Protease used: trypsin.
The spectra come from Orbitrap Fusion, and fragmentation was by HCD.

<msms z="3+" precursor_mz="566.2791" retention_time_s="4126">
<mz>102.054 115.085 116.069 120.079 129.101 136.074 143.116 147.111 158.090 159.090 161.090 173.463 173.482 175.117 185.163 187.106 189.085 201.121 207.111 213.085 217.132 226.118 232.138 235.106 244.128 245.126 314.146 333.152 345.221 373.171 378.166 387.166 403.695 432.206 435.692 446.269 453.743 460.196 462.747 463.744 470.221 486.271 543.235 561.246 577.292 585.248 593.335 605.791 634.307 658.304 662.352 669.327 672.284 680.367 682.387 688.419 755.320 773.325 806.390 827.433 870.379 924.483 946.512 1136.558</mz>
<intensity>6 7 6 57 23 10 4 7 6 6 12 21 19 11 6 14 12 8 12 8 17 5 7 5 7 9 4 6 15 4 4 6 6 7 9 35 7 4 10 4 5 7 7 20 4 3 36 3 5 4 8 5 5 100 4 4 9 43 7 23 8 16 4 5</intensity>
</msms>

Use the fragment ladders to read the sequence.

The neutral mass is 1695.815 Da for the 3+ precursor at m/z 566.2791.

y series, reading in from the C-terminus, initial value water plus a proton (19.018):
y1 175.117: +156.099 = R
y2 232.138: +57.021 = G
y3 345.221: +113.083 = L/I
y4 446.269: +101.048 = T
y5 593.335: +147.066 = F
y6 680.367: +87.032 = S
y7 827.433: +147.066 = F
y8 924.483: +97.050 = P
y10 1136.558: +212.075 = possibly D + P
From the final y ion to the full peptide (MH+): 560.26 = unidentified residues

The b ions, taken from the N-terminus, build up from a proton (1.007):
b2 189.085: +188.078 = possibly G + M, or S + T
b4 432.206: +243.121 = possibly D + K, or R + S
b5 561.246: +129.040 = E
b6 658.304: +97.058 = P
b7 773.325: +115.021 = D
b8 870.379: +97.054 = P

Reading, N- to C-terminus: <188.078><243.121>EPDPFSFTLGR (unresolved stretches are given as masses). L stands for leucine or isoleucine, which have the same mass.

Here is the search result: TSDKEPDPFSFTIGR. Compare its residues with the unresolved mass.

TS weighs 188.080, for the gap of 188.078.
DK weighs 243.122, for the gap of 243.121.
Whole peptide: calculated 1695.810 Da, measured 1695.815.

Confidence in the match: 99%
Identified fragments: 680.367 -> y6; 120.079 -> Imm-F; 773.325 -> b7; 593.335 -> y5; 446.269 -> y4; 827.433 -> y7; 561.246 -> b5; 217.132 -> internal PF-CO; 924.483 -> y8; 345.221 -> y3; 189.085 -> b2; 207.111 -> internal FS-CO; 161.090 -> a2; 175.117 -> y1; 462.747 -> y8^2; 245.126 -> internal PF; 755.320 -> b7-H2O; 435.692 -> b8^2; 213.085 -> internal PD; 870.379 -> b8; 662.352 -> y6-H2O; 232.138 -> y2; 453.743 -> y8-H2O^2; 432.206 -> b4; 543.235 -> b5-H2O; 244.128 -> internal DK; 387.166 -> b7^2; 102.054 -> Imm-E; 158.090 -> y1-NH3; 1136.558 -> y10; 235.106 -> internal FS; 470.221 -> internal DKEP; 373.171 -> internal DKE; 658.304 -> b6; 460.196 -> internal SDKE